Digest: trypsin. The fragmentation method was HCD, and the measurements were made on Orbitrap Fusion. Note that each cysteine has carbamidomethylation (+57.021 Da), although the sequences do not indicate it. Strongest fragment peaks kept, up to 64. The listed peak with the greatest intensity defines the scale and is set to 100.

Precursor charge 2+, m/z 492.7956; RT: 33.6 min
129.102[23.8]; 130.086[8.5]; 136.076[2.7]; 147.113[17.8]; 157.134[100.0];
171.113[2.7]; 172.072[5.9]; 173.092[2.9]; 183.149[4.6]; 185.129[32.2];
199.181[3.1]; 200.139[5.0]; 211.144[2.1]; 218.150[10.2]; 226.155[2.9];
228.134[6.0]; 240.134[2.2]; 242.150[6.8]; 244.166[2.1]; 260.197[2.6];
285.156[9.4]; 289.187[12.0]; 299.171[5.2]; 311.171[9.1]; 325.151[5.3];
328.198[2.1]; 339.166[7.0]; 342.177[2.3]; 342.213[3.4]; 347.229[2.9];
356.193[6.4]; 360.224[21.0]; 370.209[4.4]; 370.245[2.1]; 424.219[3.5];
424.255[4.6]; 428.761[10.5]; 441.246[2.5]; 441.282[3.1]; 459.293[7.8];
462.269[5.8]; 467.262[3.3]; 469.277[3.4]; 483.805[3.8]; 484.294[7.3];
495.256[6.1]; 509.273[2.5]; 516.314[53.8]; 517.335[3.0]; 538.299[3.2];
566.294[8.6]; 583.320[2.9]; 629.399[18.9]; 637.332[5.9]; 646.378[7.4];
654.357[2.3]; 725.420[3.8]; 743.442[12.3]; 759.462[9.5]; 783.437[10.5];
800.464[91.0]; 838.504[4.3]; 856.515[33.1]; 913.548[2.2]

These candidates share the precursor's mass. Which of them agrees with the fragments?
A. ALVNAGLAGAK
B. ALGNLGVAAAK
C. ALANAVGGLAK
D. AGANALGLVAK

Option B.

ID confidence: 99%
Peak assignments:
y(1)-H2O: 129.102
y(1)-NH3: 130.086
y(1): 147.113
a(2): 157.134
LG internal: 171.113
GN internal: 172.072
b(2): 185.129
y(2)-H2O: 200.139
y(2): 218.150
NL internal: 228.134
b(3): 242.150
LGN internal: 285.156
y(3): 289.187
GVAA internal: 299.171
a(4): 328.198
b(4)-NH3: 339.166
GNLG internal: 342.177
y(4)-H2O: 342.213
b(4): 356.193
y(4): 360.224
a(5): 441.282
y(5): 459.293
b(5): 469.277
b(6)-NH3: 509.273
y(6): 516.314
y(7): 629.399
y(8): 743.442
y(9)-NH3: 783.437
y(9): 800.464
y(10): 913.548